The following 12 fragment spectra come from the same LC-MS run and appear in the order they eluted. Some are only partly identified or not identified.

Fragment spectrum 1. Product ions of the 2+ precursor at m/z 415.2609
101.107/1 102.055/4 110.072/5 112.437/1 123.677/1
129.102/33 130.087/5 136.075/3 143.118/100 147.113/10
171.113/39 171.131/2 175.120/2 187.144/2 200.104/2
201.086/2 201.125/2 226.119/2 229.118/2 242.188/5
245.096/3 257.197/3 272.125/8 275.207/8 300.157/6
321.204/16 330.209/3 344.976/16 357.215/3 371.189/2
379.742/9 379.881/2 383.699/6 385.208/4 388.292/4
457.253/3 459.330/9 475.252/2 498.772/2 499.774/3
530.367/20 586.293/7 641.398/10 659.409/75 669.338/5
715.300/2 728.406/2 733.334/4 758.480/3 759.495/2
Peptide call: AVEAALKK, secure, 99%
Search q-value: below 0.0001; Residues the ladder does not order: none
Identified fragments:
147.113,y_1
275.207,y_2
388.292,y_3
459.330,y_4
530.367,y_5
659.409,y_6
330.209,y_6(2+)
758.480,y_7
379.742,y_7(2+)
171.113,b_2
300.157,b_3
371.189,b_4
129.102,y_1-H2O
130.087,y_1-NH3
257.197,y_2-H2O
641.398,y_6-H2O
321.204,y_6-H2O(2+)
143.118,a_2
201.086,int EA
201.125,int VE-CO
229.118,int VE
242.188,int LK
272.125,int EAA
385.208,int EAAL
101.107,imm. K
102.055,imm. E

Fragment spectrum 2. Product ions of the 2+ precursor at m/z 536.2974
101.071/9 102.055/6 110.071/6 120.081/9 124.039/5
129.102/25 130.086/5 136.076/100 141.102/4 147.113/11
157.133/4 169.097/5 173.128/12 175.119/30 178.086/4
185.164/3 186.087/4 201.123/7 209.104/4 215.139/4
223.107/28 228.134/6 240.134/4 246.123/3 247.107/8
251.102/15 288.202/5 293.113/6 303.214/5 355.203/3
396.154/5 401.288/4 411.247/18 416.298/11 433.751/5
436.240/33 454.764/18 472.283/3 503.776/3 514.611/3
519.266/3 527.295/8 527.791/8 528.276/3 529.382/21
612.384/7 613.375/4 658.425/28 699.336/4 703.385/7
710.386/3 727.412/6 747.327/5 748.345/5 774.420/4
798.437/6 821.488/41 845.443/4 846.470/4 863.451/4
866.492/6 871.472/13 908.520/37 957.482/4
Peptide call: YSYEILKR, secure, 99%
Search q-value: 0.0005; Residues the ladder does not order: none
Identified fragments:
175.119,y_1
303.214,y_2
416.298,y_3
529.382,y_4
658.425,y_5
821.488,y_6
411.247,y_6(2+)
908.520,y_7
454.764,y_7(2+)
251.102,b_2
396.154,b_3-H2O
223.107,a_2
527.295,p-H2O(2+)
293.113,int YE
102.055,imm. E
136.076,imm. Y
527.791,p-H2O(2+) 13C

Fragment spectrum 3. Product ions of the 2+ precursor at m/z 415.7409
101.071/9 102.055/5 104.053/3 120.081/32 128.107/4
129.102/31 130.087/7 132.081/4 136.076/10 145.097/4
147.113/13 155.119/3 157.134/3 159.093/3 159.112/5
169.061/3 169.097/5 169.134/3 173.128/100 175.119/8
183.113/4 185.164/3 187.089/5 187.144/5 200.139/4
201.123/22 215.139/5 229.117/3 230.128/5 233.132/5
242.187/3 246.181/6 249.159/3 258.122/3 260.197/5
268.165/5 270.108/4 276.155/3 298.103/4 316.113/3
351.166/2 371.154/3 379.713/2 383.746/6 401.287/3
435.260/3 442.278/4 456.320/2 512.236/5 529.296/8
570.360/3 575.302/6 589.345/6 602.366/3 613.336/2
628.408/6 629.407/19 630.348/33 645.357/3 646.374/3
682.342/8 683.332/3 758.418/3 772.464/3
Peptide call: TVNDLLR, favoured, 70%
Identified fragments:
175.119,y_1
401.287,y_3
630.348,y_5
201.123,b_2
613.336,y_5-NH3
183.113,b_2-H2O
173.128,a_2

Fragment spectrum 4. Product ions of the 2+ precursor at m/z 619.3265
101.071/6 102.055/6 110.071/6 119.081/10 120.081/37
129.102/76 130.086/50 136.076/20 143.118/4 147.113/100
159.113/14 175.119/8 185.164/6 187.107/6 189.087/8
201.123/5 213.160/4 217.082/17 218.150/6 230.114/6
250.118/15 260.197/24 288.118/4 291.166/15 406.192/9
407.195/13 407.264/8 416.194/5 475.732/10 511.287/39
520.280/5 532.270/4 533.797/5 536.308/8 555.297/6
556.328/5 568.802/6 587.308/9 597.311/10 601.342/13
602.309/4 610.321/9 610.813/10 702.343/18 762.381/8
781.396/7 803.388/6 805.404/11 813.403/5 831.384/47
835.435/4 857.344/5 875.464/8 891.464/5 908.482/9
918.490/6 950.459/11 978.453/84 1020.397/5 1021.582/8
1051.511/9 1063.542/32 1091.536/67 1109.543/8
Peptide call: TDLTRDEFLK, secure, 99%
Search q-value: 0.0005; Residues the ladder does not order: T4-R5
Identified fragments:
147.113,y_1
260.197,y_2
407.264,y_3
536.308,y_4
908.482,y_7
511.287,y_8(2+)
568.802,y_9(2+)
217.082,b_2
587.308,b_5
702.343,b_6
831.384,b_7
416.194,b_7(2+)
978.453,b_8
1091.536,b_9
129.102,y_1-H2O
130.086,y_1-NH3
891.464,y_7-NH3
407.195,b_7-H2O(2+)
189.087,a_2
803.388,a_7
950.459,a_8
1063.542,a_9
610.321,p-H2O(2+)
610.813,p-NH3(2+)
102.055,imm. E
120.081,imm. F

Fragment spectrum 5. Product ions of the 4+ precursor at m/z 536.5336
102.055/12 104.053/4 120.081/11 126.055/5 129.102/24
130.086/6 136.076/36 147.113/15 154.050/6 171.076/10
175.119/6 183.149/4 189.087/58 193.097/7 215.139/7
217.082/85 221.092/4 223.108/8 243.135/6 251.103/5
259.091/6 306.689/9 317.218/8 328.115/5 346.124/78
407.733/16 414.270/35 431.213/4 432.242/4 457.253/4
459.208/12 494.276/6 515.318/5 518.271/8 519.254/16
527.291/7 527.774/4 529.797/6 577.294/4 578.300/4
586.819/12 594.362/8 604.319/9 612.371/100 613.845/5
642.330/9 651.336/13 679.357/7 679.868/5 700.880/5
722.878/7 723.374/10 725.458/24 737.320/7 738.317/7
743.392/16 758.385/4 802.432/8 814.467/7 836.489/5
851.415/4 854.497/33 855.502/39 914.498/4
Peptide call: LKEVSADVENAGKQEIDGLK, probable, 90%
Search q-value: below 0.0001; Residues the ladder does not order: L1-A6, G12-K13, Q14-I16, G18-L19
Identified fragments:
147.113,y_1
317.218,y_3
432.242,y_4
802.432,y_7
494.276,y_9(2+)
529.797,y_10(2+)
586.819,y_11(2+)
651.336,y_12(2+)
700.880,y_13(2+)
758.385,y_14(2+)
743.392,b_7
129.102,y_1-H2O
130.086,y_1-NH3
457.253,y_8-NH3(2+)
578.300,y_11-NH3(2+)
642.330,y_12-H2O(2+)
102.055,imm. E
Probable second peptide in the scan: SEELPTPGLK (2+, m/z 535.79): b_2 217.082, b_3 346.124, y_4 414.270, b_4 459.208, y_5 515.318, y_6 612.371, y_7 725.458, y_8 854.497

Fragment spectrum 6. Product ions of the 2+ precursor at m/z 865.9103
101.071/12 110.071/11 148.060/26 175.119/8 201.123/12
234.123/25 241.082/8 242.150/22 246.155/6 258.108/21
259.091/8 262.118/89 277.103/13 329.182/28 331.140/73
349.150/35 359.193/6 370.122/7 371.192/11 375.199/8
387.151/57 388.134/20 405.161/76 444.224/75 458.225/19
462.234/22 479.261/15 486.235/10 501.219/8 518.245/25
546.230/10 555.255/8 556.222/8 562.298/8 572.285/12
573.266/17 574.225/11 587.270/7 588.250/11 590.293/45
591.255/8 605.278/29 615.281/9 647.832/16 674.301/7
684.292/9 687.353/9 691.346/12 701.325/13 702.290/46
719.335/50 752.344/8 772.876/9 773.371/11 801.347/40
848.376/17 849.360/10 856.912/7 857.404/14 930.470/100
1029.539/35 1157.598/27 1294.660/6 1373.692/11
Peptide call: ADYSHQVPVIMDEAR, secure, 99%
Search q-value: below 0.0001; Residues the ladder does not order: A1-D2, P8-D12
Identified fragments:
175.119,y_1
246.155,y_2
375.199,y_3
930.470,y_8
1029.539,y_9
1157.598,y_10
1294.660,y_11
647.832,y_11(2+)
691.346,y_12(2+)
772.876,y_13(2+)
574.225,b_5
702.290,b_6
801.347,b_7
546.230,a_5
856.912,p-H2O(2+)
857.404,p-NH3(2+)
101.071,imm. Q
110.071,imm. H
773.371,y_13(2+) 13C

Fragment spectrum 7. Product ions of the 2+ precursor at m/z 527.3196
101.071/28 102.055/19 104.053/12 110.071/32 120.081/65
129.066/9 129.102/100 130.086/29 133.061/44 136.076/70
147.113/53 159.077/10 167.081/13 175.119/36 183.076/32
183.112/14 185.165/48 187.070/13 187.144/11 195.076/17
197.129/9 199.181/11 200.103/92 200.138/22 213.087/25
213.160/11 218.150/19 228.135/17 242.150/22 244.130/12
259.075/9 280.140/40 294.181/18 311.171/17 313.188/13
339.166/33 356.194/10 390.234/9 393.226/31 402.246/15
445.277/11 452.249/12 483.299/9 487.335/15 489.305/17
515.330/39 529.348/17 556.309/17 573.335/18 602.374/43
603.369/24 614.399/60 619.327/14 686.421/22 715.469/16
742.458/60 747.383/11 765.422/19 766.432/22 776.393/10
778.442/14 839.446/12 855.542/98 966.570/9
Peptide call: (pyro)-QVGALLVKDK, uncertain, 45%; alternatively (pyro)-QVGALIVKDK, uncertain, 45%
Identified fragments (best match):
147.113,y_1
390.234,y_3
489.305,y_4
715.469,y_6
339.166,b_4
452.249,b_5
129.102,y_1-H2O
130.086,y_1-NH3
244.130,y_2-H2O
183.112,a_2
311.171,a_4
101.071,imm. Q
Probable second peptide in the scan: AAHLPEQM(ox)IQNIAK (3+, m/z 527.28): y_2 218.150, b_3 280.140, b_4 393.226, y_4 445.277, y_5 573.335, y_6 686.421

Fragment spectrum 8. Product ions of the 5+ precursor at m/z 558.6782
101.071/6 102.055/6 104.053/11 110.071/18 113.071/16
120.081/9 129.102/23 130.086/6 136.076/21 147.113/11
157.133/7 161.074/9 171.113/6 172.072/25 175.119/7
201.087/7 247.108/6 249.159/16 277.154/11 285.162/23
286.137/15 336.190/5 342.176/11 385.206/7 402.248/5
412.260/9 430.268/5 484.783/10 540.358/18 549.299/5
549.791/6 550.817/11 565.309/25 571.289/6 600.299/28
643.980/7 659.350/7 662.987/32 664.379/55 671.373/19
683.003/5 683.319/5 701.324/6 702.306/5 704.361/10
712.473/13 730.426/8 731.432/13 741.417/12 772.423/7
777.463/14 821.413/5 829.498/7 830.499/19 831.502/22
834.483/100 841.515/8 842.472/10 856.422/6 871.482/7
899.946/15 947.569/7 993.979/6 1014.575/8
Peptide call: IYAEVAGVGMSADAHHLTASHPEGLGAK, probable, 90%
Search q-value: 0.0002; Residues the ladder does not order: I1-Y2, A3-G7, A12-H15, H16-H21, P22-A27
Identified fragments:
147.113,y_1
671.373,y_7
336.190,y_7(2+)
659.350,y_13(2+)
856.422,y_17(2+)
571.289,y_17(3+)
899.946,y_18(2+)
600.299,y_18(3+)
643.980,y_19(3+)
993.979,y_20(2+)
662.987,y_20(3+)
277.154,b_2
704.361,b_7
129.102,y_1-H2O
130.086,y_1-NH3
249.159,a_2
102.055,imm. E
104.053,imm. M
110.071,imm. H
136.076,imm. Y

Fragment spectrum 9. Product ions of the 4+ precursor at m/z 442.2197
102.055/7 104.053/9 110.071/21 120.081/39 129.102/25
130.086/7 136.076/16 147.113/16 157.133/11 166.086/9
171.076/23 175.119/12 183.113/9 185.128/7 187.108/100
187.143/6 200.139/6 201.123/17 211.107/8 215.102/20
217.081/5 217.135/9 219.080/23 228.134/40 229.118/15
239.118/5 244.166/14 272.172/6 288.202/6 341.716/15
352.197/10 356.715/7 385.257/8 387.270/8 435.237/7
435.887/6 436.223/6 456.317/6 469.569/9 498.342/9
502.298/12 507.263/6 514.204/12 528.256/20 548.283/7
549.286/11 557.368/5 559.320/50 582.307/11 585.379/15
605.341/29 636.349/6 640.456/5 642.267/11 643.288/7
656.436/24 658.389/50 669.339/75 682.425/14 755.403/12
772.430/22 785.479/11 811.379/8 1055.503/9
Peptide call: DMITHIPFDEEKYK, probable, 90%
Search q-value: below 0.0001; Residues the ladder does not order: D1-M2, H5-I6, P7-F8, D9-Y13
Identified fragments:
147.113,y_1
811.379,y_6
1055.503,y_8
528.256,y_8(2+)
435.887,y_10(3+)
469.569,y_11(3+)
507.263,y_12(3+)
129.102,y_1-H2O
130.086,y_1-NH3
219.080,a_2
102.055,imm. E
104.053,imm. M
110.071,imm. H
120.081,imm. F
136.076,imm. Y
436.223,y_10(3+) 13C

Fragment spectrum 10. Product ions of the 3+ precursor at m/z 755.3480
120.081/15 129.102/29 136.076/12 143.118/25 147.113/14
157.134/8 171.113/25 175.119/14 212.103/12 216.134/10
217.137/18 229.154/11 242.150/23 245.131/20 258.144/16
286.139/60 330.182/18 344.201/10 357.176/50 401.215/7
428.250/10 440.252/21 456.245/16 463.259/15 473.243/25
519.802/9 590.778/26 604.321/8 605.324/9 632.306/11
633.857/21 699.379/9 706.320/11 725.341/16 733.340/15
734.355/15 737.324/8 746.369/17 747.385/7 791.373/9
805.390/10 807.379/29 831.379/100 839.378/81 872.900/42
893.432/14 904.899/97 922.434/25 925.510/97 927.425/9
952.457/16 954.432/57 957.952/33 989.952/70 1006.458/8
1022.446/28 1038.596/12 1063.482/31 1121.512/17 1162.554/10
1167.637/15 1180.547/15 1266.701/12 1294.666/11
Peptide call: DGIAVM(ox)PDADRGAELTGSDMAR, probable, 90%
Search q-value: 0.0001; Residues the ladder does not order: D1-I3, P7-D8, A9-D10, R11-L15, T16-A21
Identified fragments:
175.119,y_1
737.324,y_7
632.306,y_12(2+)
725.341,y_14(2+)
831.379,y_16(2+)
904.899,y_17(2+)
954.432,y_18(2+)
989.952,y_19(2+)
286.139,b_3
357.176,b_4
456.245,b_5
872.900,y_17-CH4SO(2+)
922.434,y_18-CH4SO(2+)
957.952,y_19-CH4SO(2+)
258.144,a_3
428.250,a_5
242.150,int GIA
Probable second peptide in the scan: IMVELPGIKEPER (2+, m/z 755.92): b_2 245.131, b_3 344.201, y_3 401.215, b_4 473.243, y_8 925.510, y_9 1038.596, y_10 1167.637, y_11 1266.701

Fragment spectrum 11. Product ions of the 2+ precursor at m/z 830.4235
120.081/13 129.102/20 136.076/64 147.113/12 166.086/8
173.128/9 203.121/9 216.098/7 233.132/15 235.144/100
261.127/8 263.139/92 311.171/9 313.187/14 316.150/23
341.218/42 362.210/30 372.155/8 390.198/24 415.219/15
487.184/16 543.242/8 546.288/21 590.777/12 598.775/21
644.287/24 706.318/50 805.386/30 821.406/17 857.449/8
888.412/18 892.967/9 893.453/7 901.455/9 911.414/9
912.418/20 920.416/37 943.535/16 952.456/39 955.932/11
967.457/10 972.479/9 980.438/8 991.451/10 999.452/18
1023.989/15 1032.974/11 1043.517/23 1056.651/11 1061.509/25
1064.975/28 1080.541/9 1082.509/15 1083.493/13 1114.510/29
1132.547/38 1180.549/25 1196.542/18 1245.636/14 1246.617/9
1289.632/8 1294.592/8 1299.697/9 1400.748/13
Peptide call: SLDVIAGEEEVVNGTK, probable, 90%
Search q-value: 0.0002; Protein match: Thiamine thiazole synthase (thi4, A0A415MY97); Residues the ladder does not order: S1-D3, G7-T15
Identified fragments:
147.113,y_1
1061.509,y_10
1132.547,y_11
1245.636,y_12
316.150,b_3
415.219,b_4
129.102,y_1-H2O
173.128,a_2
Probable second peptide in the scan: YVVMSAPSKDDTPM(ox)FVC(cam)GVNEK (3+, m/z 830.72): b_2 263.139, b_3 362.210, y_3 390.198, y_5 546.288, y_6 706.318, y_7 805.386, y_8 952.456, y_10 1196.542, b_12 1294.592

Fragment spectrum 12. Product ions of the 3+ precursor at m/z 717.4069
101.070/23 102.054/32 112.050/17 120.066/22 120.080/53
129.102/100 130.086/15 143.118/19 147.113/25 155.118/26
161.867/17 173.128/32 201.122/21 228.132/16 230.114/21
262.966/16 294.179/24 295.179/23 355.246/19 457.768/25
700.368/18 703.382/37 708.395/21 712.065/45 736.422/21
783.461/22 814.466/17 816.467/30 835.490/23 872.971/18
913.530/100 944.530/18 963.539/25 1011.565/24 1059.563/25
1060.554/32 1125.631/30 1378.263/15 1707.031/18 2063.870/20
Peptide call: RVVFSNLQDKQVVTELFK, secure, 99%
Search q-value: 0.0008; Protein match: Large ribosomal subunit protein bL17 (rplQ, A0A139L2S4); Residues the ladder does not order: R1-V3, F4-S5, V13-L16
Identified fragments:
147.113,y_1
294.179,y_2
736.422,y_6
835.490,y_7
963.539,y_8
355.246,b_3
295.179,b_5(2+)
703.382,b_6
816.467,b_7
944.530,b_8
1059.563,b_9
129.102,y_1-H2O
130.086,y_1-NH3
120.080,b_2-NH3(2+)
101.070,imm. Q
102.054,imm. E

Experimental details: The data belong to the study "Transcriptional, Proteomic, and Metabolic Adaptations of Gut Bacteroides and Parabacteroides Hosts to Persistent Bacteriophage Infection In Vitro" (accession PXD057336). Digestion enzyme: trypsin. The instrument in this experiment was Orbitrap Exploris 480; ions were fragmented by HCD.